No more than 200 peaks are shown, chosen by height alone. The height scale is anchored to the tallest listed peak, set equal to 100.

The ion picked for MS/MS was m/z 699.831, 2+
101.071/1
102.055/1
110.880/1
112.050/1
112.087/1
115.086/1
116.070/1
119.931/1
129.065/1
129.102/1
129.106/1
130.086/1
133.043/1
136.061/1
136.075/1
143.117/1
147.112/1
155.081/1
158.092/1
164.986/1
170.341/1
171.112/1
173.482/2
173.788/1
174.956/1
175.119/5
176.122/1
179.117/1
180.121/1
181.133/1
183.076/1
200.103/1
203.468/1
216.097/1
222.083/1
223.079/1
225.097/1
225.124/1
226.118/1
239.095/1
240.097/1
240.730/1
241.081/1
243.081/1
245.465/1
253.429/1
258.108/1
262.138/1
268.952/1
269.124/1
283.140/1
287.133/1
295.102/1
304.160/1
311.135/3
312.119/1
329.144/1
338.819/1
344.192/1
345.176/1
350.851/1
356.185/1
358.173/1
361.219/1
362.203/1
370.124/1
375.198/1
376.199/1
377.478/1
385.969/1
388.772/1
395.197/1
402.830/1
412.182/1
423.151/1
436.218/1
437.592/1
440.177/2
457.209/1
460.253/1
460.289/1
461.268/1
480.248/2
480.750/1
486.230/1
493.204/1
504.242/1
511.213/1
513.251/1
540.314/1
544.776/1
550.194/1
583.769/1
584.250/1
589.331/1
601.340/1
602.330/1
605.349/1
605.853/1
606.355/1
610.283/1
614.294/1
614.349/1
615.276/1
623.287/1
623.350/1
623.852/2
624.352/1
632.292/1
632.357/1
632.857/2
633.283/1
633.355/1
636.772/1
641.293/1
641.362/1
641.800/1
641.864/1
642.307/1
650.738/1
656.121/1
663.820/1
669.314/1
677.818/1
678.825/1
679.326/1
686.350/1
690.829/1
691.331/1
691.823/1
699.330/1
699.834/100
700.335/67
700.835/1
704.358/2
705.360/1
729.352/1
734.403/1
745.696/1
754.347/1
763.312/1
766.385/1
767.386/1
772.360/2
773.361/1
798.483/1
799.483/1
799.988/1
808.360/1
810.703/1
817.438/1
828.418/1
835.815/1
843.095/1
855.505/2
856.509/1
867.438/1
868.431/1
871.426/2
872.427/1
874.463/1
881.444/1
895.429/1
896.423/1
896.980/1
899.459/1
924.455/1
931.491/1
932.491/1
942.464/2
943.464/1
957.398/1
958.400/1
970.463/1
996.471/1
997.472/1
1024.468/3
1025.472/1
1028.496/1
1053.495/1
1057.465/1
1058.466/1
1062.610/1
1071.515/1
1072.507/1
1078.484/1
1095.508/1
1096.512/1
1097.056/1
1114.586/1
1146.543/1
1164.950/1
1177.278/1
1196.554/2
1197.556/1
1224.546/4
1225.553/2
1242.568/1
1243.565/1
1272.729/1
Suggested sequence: [Gln->pyro-Glu]-QAQEAVREEAER [0.99]
Mods: cyclisation to pyroglutamate on the N-terminus | Elemental formula: C56H91N19O23 | Theoretical neutral mass: 1397.6535 Da | Explained intensity: 81% | Cleavages seen: 10 of 11 | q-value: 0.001 | Protein's organism: Alicyclobacillus acidoterrestris | Observed mass: 1397.647 Da | Order taken from the database: Q1-A2
Interpreted peaks:
m/z 175.12: y1
m/z 304.16: y2
m/z 375.20: y3
m/z 504.24: y4
m/z 633.28: y5
m/z 395.20: y6^2
m/z 480.25: y8^2
m/z 183.08: b2
m/z 311.14: b3
m/z 440.18: b4
m/z 511.21: b5
m/z 610.28: b6
m/z 766.39: b7
m/z 895.43: b8
m/z 1024.47: b9
m/z 1095.51: b10
m/z 1224.55: b11
m/z 158.09: y1-NH3
m/z 287.13: y2-NH3
m/z 358.17: y3-NH3
m/z 486.23: y4-H2O
m/z 615.28: y5-H2O
m/z 772.36: y6-NH3
m/z 871.43: y7-NH3
m/z 436.22: y7-NH3^2
m/z 942.46: y8-NH3
m/z 1071.52: y9-NH3
m/z 423.15: b4-NH3
m/z 493.20: b5-H2O
m/z 1078.48: b10-NH3
m/z 155.08: a2
m/z 283.14: a3
m/z 412.18: a4
m/z 996.47: a9
m/z 1196.55: a11
m/z 690.83: precursor-H2O^2
m/z 699.83: precursor^2
m/z 143.12: internal-AV-CO
m/z 171.11: internal-AV
m/z 200.10: internal-AQ
m/z 240.10: internal-QE-H2O
m/z 258.11: internal-QE
m/z 329.14: internal-AQE
m/z 101.07: immonium Q
m/z 102.06: immonium E
m/z 112.09: immonium R-NH3
m/z 176.12: y1 isotope
m/z 376.20: y3 isotope
m/z 480.75: y8^2 isotope
m/z 691.33: precursor-H2O^2 isotope
m/z 700.34: precursor^2 isotope
m/z 700.84: precursor^2 2nd isotope
m/z 767.39: b7 isotope
m/z 773.36: y6-NH3 isotope
m/z 872.43: y7-NH3 isotope
m/z 943.46: y8-NH3 isotope
m/z 997.47: a9 isotope
m/z 1025.47: b9 isotope
m/z 1096.51: b10 isotope
m/z 1197.56: a11 isotope
m/z 1225.55: b11 isotope

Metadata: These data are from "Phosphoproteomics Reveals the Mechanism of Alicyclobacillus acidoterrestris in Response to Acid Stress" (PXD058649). The specimen is from Alicyclobacillus acidoterrestris. The study asks how the juice-spoilage bacterium Alicyclobacillus acidoterrestris responds to acid stress at the level of protein phosphorylation. Log-phase cells were moved into medium at pH 2.0, 2.5, 3.0 or 4.0 (control) for 20 or 60 minutes and analysed by quantitative phosphoproteomics. Peptides were produced with trypsin as the protease. The peptide ions were fragmented by HCD; the mass spectrometer was Q Exactive HF.